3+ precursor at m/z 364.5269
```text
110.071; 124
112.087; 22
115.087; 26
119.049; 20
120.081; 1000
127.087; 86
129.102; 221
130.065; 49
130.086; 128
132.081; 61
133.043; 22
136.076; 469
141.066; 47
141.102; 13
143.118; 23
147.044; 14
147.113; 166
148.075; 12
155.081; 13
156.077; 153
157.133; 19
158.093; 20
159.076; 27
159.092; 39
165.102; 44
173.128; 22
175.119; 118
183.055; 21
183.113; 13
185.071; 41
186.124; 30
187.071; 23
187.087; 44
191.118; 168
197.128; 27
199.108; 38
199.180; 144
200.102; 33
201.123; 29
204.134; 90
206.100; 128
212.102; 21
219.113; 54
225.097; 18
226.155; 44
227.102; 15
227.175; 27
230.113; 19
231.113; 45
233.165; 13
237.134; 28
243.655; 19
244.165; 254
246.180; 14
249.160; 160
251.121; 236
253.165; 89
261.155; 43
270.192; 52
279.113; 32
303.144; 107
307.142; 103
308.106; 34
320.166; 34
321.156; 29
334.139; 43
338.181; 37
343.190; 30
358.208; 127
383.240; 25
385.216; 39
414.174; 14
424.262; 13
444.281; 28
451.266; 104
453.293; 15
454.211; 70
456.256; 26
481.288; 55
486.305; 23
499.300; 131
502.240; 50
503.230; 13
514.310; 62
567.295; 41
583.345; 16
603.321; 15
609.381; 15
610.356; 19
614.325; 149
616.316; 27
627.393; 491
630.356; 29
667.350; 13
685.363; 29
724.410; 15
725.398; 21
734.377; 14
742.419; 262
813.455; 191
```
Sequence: MFADLRPGGK
Reliability: very strong
Molecular formula: C48H78N14O13S
Precursor error: -0.4 ppm
Share of listed intensity explained: 43%
Bond coverage: 8 of 9
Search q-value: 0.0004
Observed mass: 1090.559 Da
Order not fixed by the main ion series: M1-F2
Ions assigned: immonium R-NH3 112.09; immonium F 120.08; y1-H2O 129.10; y1-NH3 130.09; y1 147.11; y2-H2O 186.12; y2 204.13; int PGG 212.10; a2 251.12; y3 261.16; b2 279.11; int FAD 334.14; y4 358.21; int DLR 385.22; int ADLR 456.26; y5 514.31; y6 627.39; y7-H2O 724.41; y7-NH3 725.40; y7 742.42; y8 813.46

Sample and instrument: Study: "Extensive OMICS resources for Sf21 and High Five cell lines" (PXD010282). Species listed for the study: Spodoptera frugiperda and Trichoplusia ni. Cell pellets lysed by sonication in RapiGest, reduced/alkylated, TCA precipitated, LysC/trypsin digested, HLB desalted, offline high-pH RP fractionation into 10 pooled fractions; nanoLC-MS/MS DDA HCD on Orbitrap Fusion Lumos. Conditions of this sample: strain: Sf21; material: cells; extract: tryptic peptides, high pH reversed-phase prefractionated; method: MaxQuant Andromeda peak list, HCD FTMS. Proteins were subjected to digestion with trypsin. Fragment m/z values are singly charged equivalents where a charge could be assigned, and as recorded otherwise.